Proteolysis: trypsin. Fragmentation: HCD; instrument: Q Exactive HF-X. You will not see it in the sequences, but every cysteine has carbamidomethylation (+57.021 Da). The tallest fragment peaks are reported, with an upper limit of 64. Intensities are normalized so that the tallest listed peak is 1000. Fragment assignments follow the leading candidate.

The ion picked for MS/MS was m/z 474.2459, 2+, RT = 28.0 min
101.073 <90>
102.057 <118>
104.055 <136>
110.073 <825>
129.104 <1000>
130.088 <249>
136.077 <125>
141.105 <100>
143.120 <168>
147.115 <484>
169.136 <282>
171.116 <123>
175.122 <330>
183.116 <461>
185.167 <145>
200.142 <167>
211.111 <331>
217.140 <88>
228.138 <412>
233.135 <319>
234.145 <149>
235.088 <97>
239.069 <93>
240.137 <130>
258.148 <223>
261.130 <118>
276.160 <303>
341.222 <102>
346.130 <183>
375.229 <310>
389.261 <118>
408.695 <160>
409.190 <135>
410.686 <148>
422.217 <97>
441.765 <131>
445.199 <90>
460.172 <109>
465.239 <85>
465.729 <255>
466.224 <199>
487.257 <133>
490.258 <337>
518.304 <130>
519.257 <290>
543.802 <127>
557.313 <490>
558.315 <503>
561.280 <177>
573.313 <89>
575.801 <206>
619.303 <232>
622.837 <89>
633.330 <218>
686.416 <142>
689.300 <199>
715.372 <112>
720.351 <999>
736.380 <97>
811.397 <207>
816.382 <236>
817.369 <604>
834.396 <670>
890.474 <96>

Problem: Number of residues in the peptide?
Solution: 8 residues.

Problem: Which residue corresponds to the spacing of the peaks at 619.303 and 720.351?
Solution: The spacing of 101.048 matches threonine (T), whose residue mass is 101.048.

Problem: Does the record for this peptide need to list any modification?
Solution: The answer is no.

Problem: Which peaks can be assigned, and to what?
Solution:
129.104	y1-H2O
720.351	y6
834.396	y7
817.369	y7-NH3
147.115	y1
228.138	b2
490.258	y4
211.111	b2-NH3
375.229	y3
276.160	y2
465.729	precursor-NH3^2
130.088	y1-NH3
816.382	y7-H2O
619.303	y5
258.148	y2-H2O
346.130	internal TED
200.142	a2
408.695	y7-H2O^2
409.190	y7-NH3^2
102.057	Imm-E
460.172	internal NTED
445.199	internal TEDV
465.239	precursor-H2O^2

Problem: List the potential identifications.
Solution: LNTEDVEK, probability 0.99

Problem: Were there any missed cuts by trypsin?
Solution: Zero.

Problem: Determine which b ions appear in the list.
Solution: b2.